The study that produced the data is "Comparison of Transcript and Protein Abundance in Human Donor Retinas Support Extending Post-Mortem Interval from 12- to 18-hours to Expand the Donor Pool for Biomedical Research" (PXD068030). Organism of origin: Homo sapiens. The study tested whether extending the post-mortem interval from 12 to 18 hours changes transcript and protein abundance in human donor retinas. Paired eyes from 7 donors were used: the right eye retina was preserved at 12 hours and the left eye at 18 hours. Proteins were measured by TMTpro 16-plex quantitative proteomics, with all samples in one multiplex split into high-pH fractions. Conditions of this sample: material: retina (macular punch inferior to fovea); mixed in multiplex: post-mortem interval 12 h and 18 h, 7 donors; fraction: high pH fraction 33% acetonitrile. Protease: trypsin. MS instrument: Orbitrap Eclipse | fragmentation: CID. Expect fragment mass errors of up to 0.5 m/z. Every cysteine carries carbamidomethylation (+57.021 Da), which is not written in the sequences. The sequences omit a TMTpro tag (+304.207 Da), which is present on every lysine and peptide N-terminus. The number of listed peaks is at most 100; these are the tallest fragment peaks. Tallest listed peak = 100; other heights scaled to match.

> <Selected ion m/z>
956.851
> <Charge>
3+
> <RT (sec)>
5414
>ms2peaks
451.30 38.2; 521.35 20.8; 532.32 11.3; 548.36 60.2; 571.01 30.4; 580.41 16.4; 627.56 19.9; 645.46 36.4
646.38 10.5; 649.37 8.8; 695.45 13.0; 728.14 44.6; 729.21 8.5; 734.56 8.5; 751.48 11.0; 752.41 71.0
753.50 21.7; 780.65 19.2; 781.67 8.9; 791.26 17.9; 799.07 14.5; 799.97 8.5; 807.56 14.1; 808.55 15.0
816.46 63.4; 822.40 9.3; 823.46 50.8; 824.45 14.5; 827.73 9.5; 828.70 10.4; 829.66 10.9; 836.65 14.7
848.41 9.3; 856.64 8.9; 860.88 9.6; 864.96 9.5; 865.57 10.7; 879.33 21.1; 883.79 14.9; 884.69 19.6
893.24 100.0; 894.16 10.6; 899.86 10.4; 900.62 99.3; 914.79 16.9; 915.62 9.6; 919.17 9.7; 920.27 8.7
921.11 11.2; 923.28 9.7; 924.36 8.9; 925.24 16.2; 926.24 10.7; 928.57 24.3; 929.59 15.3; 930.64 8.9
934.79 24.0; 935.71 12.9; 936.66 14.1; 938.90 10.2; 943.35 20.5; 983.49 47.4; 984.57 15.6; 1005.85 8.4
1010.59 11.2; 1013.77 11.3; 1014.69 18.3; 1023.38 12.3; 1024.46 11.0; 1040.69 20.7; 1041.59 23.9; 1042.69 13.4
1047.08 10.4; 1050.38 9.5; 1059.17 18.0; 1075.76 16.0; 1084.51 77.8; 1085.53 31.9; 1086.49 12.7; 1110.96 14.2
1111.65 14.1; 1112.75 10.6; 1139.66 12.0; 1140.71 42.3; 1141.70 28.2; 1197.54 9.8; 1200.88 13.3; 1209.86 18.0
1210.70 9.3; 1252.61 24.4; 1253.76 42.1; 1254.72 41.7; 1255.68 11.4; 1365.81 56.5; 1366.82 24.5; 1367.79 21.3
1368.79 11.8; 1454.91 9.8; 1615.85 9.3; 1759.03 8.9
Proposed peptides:
* LNLPSVLVLNSCGITCAGDEK | secure
Elemental formula: C111[13C]14H212N28[15N]4O39S2 | Theoretical neutral mass: 2867.5382 Da | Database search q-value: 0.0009 | Measured neutral mass: 2867.531 Da
Annotated peaks:
- 451.30: y1+
- 532.32: b2+
- 571.01: b8++
- 580.41: y2+
- 645.46: b3+
- 646.38: b3+ isotope
- 695.45: y3+
- 728.14: b11++
- 751.48: y11++
- 752.41: y4+
- 753.50: y4+ isotope
- 808.55: y12++
- 823.46: y5+
- 824.45: y5+ isotope
- 836.65: b13++
- 864.96: y13++
- 893.24: b14++
- 900.62: a6+
- 914.79: y14++
- 928.57: b6+
- 929.59: b6+ isotope
- 983.49: y6+
- 984.57: y6+ isotope
- 1014.69: b16-H2O++
- 1041.59: b7+
- 1042.69: b7+ isotope
- 1059.17: b17++
- 1084.51: y7+
- 1085.53: y7+ isotope
- 1140.71: b8+
- 1141.70: b8+ isotope
- 1197.54: y8+
- 1209.86: b20++
- 1253.76: b9+
- 1254.72: b9+ isotope
- 1454.91: b11+
- 1615.85: y12+